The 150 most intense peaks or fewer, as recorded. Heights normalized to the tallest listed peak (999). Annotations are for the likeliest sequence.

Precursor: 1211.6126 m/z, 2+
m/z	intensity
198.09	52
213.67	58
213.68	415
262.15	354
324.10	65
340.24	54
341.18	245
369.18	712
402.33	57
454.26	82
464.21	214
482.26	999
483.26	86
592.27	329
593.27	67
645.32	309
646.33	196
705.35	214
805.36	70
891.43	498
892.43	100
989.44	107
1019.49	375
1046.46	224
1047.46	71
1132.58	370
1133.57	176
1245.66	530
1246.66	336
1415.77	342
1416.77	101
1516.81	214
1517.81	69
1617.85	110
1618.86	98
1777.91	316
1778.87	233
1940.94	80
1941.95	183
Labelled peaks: 262.15 y2 | 464.21 y4 | 592.27 y5 | 705.35 y6 | 891.43 y7 | 1019.49 y8 | 1132.58 y9 | 1245.66 y10 | 1415.77 y12 | 1516.81 y13 | 1617.85 y14 | 1940.94 y16 | 369.18 b4 | 482.26 b5 | 645.32 b6 | 805.36 b7 | 989.44 b9-H2O | 1046.46 b10-H2O | 341.18 a4 | 454.26 a5 | 324.10 internal YC(+57.02) | 483.26 b5 isotope | 593.27 y5 isotope | 646.33 b6 isotope | 892.43 y7 isotope | 1047.46 b10-H2O isotope | 1133.57 y9 isotope | 1246.66 y10 isotope | 1416.77 y12 isotope | 1517.81 y13 isotope | 1618.86 y14 isotope | 1941.95 y16 isotope
Candidates: {"(-17.03)-QGSILYC(+57.02)TTGIILQWLQSDSR": 0.99}
Elemental formula: C107H168N28O34S | Precursor error: +4.5 ppm | Intensity explained: 87% | Backbone bonds with an ion: 14 of 20 | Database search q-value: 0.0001 | Protein match: ATP-dependent DNA/RNA helicase DHX36 (Dhx36, Q8VHK9) | Protein's organism: Mus musculus

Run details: The specimen is from Mus musculus. Experimental condition: strain: mHippoE-2; material: hippocampal cell line lysate; extract: RNA pulldown, streptavidin-agarose, biotin elution. Enzymatic digestion was performed using trypsin. The peptides were measured on Q Exactive HF.